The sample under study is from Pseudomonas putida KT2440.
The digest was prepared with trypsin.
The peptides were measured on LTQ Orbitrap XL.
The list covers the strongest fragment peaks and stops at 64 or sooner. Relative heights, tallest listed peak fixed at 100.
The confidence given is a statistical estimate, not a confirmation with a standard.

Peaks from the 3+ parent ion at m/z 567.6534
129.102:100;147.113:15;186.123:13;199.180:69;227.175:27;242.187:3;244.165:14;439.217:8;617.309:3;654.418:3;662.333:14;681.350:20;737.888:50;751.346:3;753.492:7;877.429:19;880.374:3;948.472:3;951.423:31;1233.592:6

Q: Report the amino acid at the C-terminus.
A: K, lysine.

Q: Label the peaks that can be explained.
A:
147.113: y1
662.333: y5
877.429: y7
439.217: y7^2+
948.472: y8
1233.592: y11
617.309: y11^2+
681.350: y12^2+
737.888: y13^2+
227.175: b2
654.418: b6
753.492: b7
129.102: y1-H2O
199.180: a2
186.123: internal KG
242.187: internal LK

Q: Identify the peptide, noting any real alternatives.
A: IILKGEVASQEEKEK (confidence 0.99)

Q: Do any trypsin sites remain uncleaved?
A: The chain stayed uncut after K4 and K13, which makes 2.

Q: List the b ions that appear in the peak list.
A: b2, b6 and b7.

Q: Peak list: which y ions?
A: y1, y5, y7, y8, y11, y12 and y13.

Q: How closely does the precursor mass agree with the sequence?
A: Referenced to the computed m/z of 567.6525, the error is +1.6 ppm.